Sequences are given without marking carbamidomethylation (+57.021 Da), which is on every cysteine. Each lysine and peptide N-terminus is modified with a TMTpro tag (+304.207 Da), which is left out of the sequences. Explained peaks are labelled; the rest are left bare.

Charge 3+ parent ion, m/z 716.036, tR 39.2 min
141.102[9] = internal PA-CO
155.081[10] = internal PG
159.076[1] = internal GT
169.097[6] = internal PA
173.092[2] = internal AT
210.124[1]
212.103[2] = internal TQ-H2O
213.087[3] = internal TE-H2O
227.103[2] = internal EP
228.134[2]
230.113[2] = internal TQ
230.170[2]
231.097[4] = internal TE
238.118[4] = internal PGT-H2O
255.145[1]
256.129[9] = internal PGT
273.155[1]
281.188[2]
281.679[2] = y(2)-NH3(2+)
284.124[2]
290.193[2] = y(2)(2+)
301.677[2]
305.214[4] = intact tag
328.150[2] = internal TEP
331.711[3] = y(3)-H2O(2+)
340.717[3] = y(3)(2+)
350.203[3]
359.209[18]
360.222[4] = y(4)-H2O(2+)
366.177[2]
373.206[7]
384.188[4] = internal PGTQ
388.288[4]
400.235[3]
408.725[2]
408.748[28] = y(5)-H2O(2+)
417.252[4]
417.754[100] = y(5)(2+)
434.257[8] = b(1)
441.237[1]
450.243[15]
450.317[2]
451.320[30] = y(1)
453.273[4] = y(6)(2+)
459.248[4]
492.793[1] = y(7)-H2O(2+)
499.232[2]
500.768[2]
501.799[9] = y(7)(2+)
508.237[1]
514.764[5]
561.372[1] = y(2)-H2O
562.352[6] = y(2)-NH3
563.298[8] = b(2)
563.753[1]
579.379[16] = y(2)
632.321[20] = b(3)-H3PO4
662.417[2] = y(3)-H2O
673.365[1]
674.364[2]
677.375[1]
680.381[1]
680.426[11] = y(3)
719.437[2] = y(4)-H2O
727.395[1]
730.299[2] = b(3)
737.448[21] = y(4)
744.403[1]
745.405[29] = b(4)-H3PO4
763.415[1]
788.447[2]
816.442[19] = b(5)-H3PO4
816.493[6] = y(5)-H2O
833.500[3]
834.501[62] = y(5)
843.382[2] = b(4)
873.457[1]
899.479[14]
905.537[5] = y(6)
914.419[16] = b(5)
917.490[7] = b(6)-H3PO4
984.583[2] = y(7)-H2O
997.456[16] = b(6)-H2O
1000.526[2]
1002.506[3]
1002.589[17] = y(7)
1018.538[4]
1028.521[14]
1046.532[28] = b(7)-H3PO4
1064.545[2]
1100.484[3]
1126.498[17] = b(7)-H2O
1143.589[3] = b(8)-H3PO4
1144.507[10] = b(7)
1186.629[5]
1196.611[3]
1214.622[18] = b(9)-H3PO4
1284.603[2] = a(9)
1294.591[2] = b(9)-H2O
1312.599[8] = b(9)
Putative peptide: EES[Phospho]LATEPAPGTQK (prob. 99%)
Modifications: phosphorylation on S3
Formula: C77[13C]14H151N18[15N]4O34P
Monoisotopic mass: 2145.0852 Da
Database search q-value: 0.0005
Order taken from the database: T6-E7

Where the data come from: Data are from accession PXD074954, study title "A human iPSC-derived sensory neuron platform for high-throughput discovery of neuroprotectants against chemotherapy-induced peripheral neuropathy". Organism of origin: Homo sapiens. Recorded for this sample: run type: fraction series; extract: Fe-NTA phosphopeptide enrichment; fraction: 19. Enzymatic digestion was performed using trypsin. Run on Orbitrap Ascend, fragmented with HCD.